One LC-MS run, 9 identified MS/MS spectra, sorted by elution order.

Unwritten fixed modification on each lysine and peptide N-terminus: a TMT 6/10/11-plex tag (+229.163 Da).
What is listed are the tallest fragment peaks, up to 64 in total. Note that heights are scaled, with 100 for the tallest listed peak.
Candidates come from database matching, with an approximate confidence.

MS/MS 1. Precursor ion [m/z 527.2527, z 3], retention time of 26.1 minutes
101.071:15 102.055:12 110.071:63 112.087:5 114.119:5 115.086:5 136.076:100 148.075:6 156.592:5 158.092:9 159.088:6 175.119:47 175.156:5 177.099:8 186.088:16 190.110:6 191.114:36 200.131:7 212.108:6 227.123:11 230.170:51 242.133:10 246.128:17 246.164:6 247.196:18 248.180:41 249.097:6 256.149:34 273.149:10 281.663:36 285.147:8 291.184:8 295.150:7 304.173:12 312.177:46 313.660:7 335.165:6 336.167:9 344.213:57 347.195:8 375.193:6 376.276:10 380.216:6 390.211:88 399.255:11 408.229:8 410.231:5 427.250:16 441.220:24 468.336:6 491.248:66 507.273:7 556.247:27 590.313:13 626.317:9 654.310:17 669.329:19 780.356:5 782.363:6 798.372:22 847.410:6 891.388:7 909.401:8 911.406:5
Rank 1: NM[Oxidation]YQELDEHR - 0.99
Explained intensity: 58%
Order not shown by the fragments: none
Ion assignments:
* 136.076 = Y immonium
* 491.248 = b2
* 110.071 = H immonium
* 344.213 = b1
* 230.170 = cleaved tag
* 175.119 = y1
* 312.177 = y2
* 556.247 = y4
* 441.220 = y3
* 798.372 = y6
* 669.329 = y5
* 654.310 = b3
* 427.250 = b2-64
* 101.071 = Q immonium
* 590.313 = b3-64
* 102.055 = E immonium
* 158.092 = y1-17
* 626.317 = a3
* 909.401 = y7-17
* 295.150 = y2-17
* 847.410 = b5-64
* 335.165 = y5^2
* 212.108 = y3-18^2
* 782.363 = b4
* 156.592 = y2^2
* 780.356 = y6-18
* 911.406 = b5
* 112.087 = R-17 immonium

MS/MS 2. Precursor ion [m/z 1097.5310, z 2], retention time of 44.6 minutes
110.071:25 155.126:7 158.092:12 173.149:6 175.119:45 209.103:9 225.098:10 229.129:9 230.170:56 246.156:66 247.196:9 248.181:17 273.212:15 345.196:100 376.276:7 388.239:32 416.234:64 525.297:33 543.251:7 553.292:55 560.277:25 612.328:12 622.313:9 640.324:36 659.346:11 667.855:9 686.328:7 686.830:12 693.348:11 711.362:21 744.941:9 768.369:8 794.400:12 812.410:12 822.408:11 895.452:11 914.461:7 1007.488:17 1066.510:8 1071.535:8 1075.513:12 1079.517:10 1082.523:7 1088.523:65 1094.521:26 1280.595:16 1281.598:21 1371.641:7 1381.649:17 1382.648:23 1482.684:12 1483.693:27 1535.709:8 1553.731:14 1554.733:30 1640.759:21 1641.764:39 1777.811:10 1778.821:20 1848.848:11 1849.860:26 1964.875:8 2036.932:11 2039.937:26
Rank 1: N[Deamidated]AHSATTWSGQYVGGAEAR selected as M+1 - 0.90
Explained intensity: 86%
Order not shown by the fragments: G10-Q11, G14-E17
Ion assignments:
* 345.196 = b1
* 246.156 = y2
* 1088.523 = prec-17^2
* 416.234 = b2
* 230.170 = cleaved tag
* 553.292 = b3
* 175.119 = y1
* 1641.764 = y16 13C
* 640.324 = b4
* 525.297 = a3
* 388.239 = a2
* 1554.733 = y15 13C
* 1483.693 = y14 13C
* 1849.860 = y18 13C
* 1094.521 = y11
* 110.071 = H immonium
* 560.277 = y6
* 1382.648 = y13 13C
* 1281.598 = y12 13C
* 1640.759 = y16
* 711.362 = b5
* 1778.821 = y17 13C
* 1381.649 = y13
* 1007.488 = y10
* 1280.595 = y12
* 1553.731 = y15
* 812.410 = b6
* 686.830 = b11^2 13C
* 612.328 = a4
* 1482.684 = y14
* 158.092 = y1-17
* 794.400 = b6-18
* 659.346 = y7
* 693.348 = b5-18
* 895.452 = b7-18
* 822.408 = y8
* 1848.848 = y18
* 1777.811 = y17
* 225.098 = internal HS
* 229.129 = y2-17
* 209.103 = internal AH
* 622.313 = b4-18
* 1535.709 = y15-18
* 768.369 = y15-18^2
* 1371.641 = b11
* 686.328 = b11^2
* 543.251 = y6-17

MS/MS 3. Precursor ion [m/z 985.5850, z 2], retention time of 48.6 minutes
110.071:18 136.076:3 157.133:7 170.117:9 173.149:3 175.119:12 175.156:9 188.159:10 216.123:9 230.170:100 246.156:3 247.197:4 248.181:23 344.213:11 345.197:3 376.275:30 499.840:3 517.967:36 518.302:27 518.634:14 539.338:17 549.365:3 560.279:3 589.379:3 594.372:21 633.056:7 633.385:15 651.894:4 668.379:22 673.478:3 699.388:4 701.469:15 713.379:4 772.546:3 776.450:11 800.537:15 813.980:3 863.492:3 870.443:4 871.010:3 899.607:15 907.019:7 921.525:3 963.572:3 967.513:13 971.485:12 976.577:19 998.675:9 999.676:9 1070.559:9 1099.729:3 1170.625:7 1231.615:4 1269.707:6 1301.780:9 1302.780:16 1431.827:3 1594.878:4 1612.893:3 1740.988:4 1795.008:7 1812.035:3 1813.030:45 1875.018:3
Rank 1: NKVVVTSDEYK selected as M+1 - 0.99
Explained intensity: 43%
Order not shown by the fragments: S7-D8
Ion assignments:
* 230.170 = cleaved tag
* 376.275 = y1
* 668.379 = y3
* 539.338 = y2
* 1302.780 = b8 13C
* 899.607 = b4
* 800.537 = b3
* 701.469 = b2
* 971.485 = y6
* 344.213 = b1
* 1070.559 = y7
* 999.676 = b5 13C
* 1301.780 = b8
* 998.675 = b5
* 870.443 = y5
* 673.478 = a2
* 136.076 = Y immonium
* 772.546 = a3
* 499.840 = b5^2
* 1099.729 = b6

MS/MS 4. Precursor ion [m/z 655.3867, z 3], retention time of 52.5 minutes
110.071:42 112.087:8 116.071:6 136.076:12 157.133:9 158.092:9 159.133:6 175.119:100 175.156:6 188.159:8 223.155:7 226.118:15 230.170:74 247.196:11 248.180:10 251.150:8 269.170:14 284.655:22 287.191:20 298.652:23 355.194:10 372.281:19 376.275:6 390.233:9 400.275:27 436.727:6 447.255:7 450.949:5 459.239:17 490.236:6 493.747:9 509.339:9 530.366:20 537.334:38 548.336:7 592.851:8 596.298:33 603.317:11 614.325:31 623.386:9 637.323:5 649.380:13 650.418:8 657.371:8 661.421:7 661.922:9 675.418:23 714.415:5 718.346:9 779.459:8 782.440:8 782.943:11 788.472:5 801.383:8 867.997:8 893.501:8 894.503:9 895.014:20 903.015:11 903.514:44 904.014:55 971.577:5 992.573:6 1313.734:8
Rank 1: GIHIENVKPQVDR selected as M+1 - 0.99
Explained intensity: 58%
Order not shown by the fragments: P9-D12
Ion assignments:
* 175.119 = y1
* 230.170 = cleaved tag
* 110.071 = H immonium
* 537.334 = b3
* 614.325 = y5
* 400.275 = b2
* 675.418 = b8^2
* 895.014 = b12^2
* 287.191 = b1
* 372.281 = a2
* 226.118 = internal PQ
* 269.170 = b3^2
* 649.380 = prec-17^3
* 782.943 = y11^2 13C
* 390.233 = b5^2
* 894.503 = b6 13C
* 158.092 = y1-17
* 509.339 = a3
* 251.150 = internal IH
* 782.440 = y11^2
* 112.087 = R-17 immonium
* 893.501 = b6
* 650.418 = b4
* 592.851 = y8^2
* 779.459 = b5
* 657.371 = y9^2
* 1313.734 = y9
* 447.255 = b6^2
* 223.155 = internal IH-28
* 992.573 = b7
* 971.577 = y6

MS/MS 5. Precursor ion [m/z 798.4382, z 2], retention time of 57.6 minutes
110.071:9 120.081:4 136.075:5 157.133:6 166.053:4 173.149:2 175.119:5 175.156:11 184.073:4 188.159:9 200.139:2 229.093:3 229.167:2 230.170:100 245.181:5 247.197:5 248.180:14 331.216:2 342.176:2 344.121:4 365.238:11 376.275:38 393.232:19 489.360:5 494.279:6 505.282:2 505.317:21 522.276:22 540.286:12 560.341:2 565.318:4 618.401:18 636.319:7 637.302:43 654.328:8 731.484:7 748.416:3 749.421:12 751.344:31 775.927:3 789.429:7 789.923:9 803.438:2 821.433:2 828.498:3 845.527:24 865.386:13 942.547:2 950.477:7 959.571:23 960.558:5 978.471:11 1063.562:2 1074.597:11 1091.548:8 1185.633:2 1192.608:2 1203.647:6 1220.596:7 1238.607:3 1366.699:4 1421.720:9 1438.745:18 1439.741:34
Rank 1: YEN[Deamidated]NNIIEK - 0.85 / YENN[Deamidated]NIIEK - 0.15
The fragments leave the site open.
Explained intensity: 68%
Order not shown by the fragments: none
Ion assignments, taking the likeliest candidate:
* 230.170 = cleaved tag
* 637.302 = b3
* 376.275 = y1
* 751.344 = b4
* 845.527 = y5
* 959.571 = y6
* 522.276 = b2
* 505.317 = y2
* 393.232 = b1
* 618.401 = y3
* 865.386 = b5
* 978.471 = b6
* 365.238 = a1
* 1074.597 = y7
* 789.923 = prec-17^2
* 1091.548 = b7
* 1220.596 = b8
* 789.429 = prec-18^2
* 731.484 = y4
* 950.477 = a6
* 494.279 = a2
* 1203.647 = y8
* 136.075 = Y immonium
* 344.121 = internal N[Deamidated]NN
* 229.093 = internal NN
* 828.498 = y5-17
* 1192.608 = a8
* 942.547 = y6-17
* 1063.562 = a7
* 1185.633 = y8-18
* 342.176 = internal NNI

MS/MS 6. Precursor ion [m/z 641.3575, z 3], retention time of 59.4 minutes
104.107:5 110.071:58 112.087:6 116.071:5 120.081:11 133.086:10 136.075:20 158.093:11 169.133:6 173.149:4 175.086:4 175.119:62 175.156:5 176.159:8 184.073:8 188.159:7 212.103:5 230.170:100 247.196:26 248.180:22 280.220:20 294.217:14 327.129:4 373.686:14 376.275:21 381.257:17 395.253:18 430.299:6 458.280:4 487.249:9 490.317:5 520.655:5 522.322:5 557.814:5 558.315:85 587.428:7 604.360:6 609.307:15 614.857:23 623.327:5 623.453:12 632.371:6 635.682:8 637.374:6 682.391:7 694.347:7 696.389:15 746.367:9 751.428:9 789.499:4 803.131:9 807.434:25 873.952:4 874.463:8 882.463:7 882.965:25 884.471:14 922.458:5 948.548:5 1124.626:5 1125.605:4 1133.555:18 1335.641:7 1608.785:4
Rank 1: YSEHINPVFNNK selected as M+2 - 0.85 / anything else - 0.15
Explained intensity: 31%
Order not shown by the fragments: Y1-E3, I5-N6, P7-V8
Ion assignments:
* 230.170 = cleaved tag
* 110.071 = H immonium
* 376.275 = y1
* 136.075 = Y immonium
* 609.307 = b3
* 373.686 = b4^2
* 120.081 = F immonium
* 751.428 = y4
* 487.249 = b6^2
* 746.367 = b4
* 604.360 = y3
* 490.317 = y2

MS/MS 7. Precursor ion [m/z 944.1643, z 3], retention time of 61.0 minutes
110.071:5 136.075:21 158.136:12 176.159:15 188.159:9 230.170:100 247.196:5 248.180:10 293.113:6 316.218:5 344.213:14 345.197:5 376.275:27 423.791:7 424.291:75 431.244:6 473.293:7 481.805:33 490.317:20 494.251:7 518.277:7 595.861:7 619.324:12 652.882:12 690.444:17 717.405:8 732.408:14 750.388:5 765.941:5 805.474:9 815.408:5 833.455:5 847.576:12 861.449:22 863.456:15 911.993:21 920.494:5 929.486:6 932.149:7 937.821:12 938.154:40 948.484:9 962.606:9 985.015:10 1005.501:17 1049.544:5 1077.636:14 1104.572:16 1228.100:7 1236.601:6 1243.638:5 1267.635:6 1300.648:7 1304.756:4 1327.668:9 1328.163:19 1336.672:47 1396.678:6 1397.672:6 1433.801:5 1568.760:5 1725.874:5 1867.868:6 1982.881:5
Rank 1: NSSTLESGVYEENIN[Deamidated]DKNK selected as M+1 - 0.90
Explained intensity: 70%
Order not shown by the fragments: none
Ion assignments:
* 230.170 = cleaved tag
* 424.291 = y3^2
* 938.154 = prec-17^3
* 481.805 = y4^2
* 376.275 = y1
* 861.449 = b6
* 136.075 = Y immonium
* 490.317 = y2
* 1005.501 = b8
* 1104.572 = b9
* 863.456 = y10^2
* 1077.636 = y5
* 732.408 = b5
* 344.213 = b1
* 937.821 = prec-18^3
* 847.576 = y3
* 652.882 = y7^2
* 619.324 = b4
* 985.015 = y13^2
* 962.606 = y4
* 948.484 = b7
* 717.405 = y8^2
* 595.861 = y6^2
* 518.277 = b3
* 473.293 = y2-17
* 293.113 = internal YE
* 1267.635 = b10
* 431.244 = b2
* 1867.868 = b15
* 1397.672 = b11 13C
* 1396.678 = b11
* 920.494 = a7
* 1049.544 = y14^2
* 1433.801 = y8
* 1243.638 = y18^2
* 833.455 = a6
* 316.218 = a1
* 1304.756 = y7

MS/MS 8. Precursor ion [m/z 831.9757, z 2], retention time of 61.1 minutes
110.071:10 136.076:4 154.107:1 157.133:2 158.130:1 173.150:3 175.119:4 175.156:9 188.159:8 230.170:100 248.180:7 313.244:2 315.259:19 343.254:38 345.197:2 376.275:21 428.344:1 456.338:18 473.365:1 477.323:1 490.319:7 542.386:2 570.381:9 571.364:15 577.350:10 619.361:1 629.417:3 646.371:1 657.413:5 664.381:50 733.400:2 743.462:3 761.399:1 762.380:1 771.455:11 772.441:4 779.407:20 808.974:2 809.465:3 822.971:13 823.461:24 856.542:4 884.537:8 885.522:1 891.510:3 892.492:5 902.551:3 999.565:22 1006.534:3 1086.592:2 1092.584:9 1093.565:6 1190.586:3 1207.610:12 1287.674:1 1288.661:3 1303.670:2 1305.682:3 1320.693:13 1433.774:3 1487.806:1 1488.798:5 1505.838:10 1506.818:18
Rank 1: ILNSNLN[Deamidated]SSNK - 0.99
Explained intensity: 76%
Order not shown by the fragments: none
Ion assignments:
* 230.170 = cleaved tag
* 664.381 = y4
* 343.254 = b1
* 823.461 = prec-17^2
* 999.565 = b7
* 376.275 = y1
* 779.407 = y5
* 315.259 = a1
* 456.338 = b2
* 822.971 = prec-18^2
* 1320.693 = y10
* 1207.610 = y9
* 771.455 = b5
* 577.350 = y3
* 570.381 = b3
* 884.537 = b6
* 490.319 = y2
* 1093.565 = y8
* 657.413 = b4
* 892.492 = y6
* 856.542 = a6
* 1006.534 = y7
* 743.462 = a5
* 1190.586 = y9-17
* 629.417 = a4
* 542.386 = a3
* 1303.670 = y10-17
* 1086.592 = b8
* 1287.674 = b10
* 761.399 = y5-18
* 762.380 = y5-17
* 428.344 = a2
* 646.371 = y4-18

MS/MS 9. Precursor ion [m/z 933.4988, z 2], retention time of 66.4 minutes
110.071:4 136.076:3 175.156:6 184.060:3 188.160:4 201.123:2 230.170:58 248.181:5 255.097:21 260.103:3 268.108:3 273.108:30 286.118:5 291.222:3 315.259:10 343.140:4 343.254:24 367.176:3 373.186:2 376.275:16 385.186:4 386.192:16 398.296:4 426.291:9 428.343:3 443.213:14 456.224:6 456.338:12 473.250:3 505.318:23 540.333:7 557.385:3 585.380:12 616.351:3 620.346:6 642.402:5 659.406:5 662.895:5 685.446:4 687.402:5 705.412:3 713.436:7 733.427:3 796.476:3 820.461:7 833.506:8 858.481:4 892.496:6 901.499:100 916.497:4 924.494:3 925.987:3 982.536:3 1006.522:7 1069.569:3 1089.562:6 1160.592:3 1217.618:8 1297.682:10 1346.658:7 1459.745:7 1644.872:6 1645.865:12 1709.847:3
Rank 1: LIEGAM[Oxidation]GESIDEK - 0.99
Explained intensity: 61%
Order not shown by the fragments: G7-E8
Ion assignments:
* 901.499 = prec-64^2
* 230.170 = cleaved tag
* 343.254 = b1
* 505.318 = y2
* 376.275 = y1
* 585.380 = b3
* 456.338 = b2
* 315.259 = a1
* 1297.682 = b11-64
* 1217.618 = y10-64
* 713.436 = b5
* 1346.658 = y11-64
* 820.461 = y5
* 1459.745 = y12-64
* 1006.522 = y7
* 620.346 = y3
* 1089.562 = y8-64
* 642.402 = b4
* 685.446 = a5
* 557.385 = a3
* 924.494 = prec-18^2
* 796.476 = b6-64
* 733.427 = y4
* 428.343 = a2
* 982.536 = b8-64
* 1069.569 = b9-64
* 1160.592 = y9-64

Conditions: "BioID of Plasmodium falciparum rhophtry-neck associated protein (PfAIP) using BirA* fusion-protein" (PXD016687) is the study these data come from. The sample is from Plasmodium falciparum. Sample conditions: material: schizont-infected erythrocytes; genotype: PfAIP-2xFKBP-GFP with mCherry-FRB-BirA* ligase; extract: streptavidin enrichment of biotinylated proteins; method: TMT labelling, nanoLC-MS/MS Q Exactive Plus, positive DDA; mixed samples: rapalog-treated and untreated. Digestion of the proteins employed trypsin.